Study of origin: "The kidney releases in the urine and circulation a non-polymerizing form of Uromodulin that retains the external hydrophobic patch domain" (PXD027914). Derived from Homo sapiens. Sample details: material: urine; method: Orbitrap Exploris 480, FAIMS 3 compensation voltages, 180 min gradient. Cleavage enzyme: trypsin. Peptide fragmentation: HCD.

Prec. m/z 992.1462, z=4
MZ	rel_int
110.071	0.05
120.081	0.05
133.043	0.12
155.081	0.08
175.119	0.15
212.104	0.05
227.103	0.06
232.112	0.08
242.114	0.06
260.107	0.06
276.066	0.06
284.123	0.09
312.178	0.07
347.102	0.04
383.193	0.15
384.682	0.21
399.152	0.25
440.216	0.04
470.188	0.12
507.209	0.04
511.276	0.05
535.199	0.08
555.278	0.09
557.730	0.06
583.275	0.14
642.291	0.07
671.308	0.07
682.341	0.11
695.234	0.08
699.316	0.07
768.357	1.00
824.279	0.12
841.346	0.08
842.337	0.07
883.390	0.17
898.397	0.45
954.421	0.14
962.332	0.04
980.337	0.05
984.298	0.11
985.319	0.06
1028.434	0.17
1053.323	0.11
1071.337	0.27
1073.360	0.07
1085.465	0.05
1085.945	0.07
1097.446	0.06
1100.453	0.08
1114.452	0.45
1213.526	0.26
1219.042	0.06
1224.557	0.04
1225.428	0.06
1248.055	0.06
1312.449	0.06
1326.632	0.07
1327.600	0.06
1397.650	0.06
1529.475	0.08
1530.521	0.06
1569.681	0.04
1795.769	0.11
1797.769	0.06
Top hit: GD(-h2o)GWHC(cam)EC(cam)SPGSC(cam)GPGLDC(cam)VPEGDALVC(cam)ADPC(cam)QAHR
ID confidence: likely, 75%
Alternative assignments: GDGWHC(cam)E(-h2o)C(cam)SPGSC(cam)GPGLDC(cam)VPEGDALVC(cam)ADPC(cam)QAHR (long shot, 5%); other (long shot, 20%)
The peaks do not settle the modification site.
Source protein: Uromodulin (UMOD, P07911)
Taxon: Homo sapiens
Observed mass: 3964.556 Da
Matched peaks, taking the likeliest candidate:
* 110.071 = H immonium
* 133.043 = C(cam) immonium
* 155.081 = int(PG)
* 175.119 = y1+
* 212.104 = int(GPG)
* 227.103 = int(PE)
* 232.112 = int(C(cam)V-CO)
* 242.114 = int(SPG)
* 260.107 = int(C(cam)V)
* 276.066 = int(DC(cam))
* 284.123 = int(PEG)
* 312.178 = y2+
* 347.102 = int(C(cam)AD)
* 383.193 = int(PGLD)
* 384.682 = y6++
* 399.152 = int(PEGD)
* 470.188 = int(PEGDA)
* 507.209 = a5+
* 511.276 = y4+
* 535.199 = b5+
* 557.730 = y9++
* 583.275 = int(PEGDAL)
* 642.291 = int(PGLDC(cam)V)
* 671.308 = y5+
* 695.234 = b6+
* 699.316 = y12++
* 768.357 = y6+
* 824.279 = b7+
* 841.346 = y15-NH3++
* 883.390 = y7+
* 898.397 = y16++
* 954.421 = y8+
* 984.298 = b8+
* 1053.323 = b9-H2O+
* 1071.337 = b9+
* 1085.465 = y19++
* 1097.446 = y9-NH3+
* 1114.452 = y9+
* 1213.526 = y10+
* 1219.042 = y22++
* 1225.428 = b11+
* 1312.449 = b12+
* 1397.650 = y12+
* 1529.475 = b14+
* 1569.681 = y14+
* 1795.769 = y16+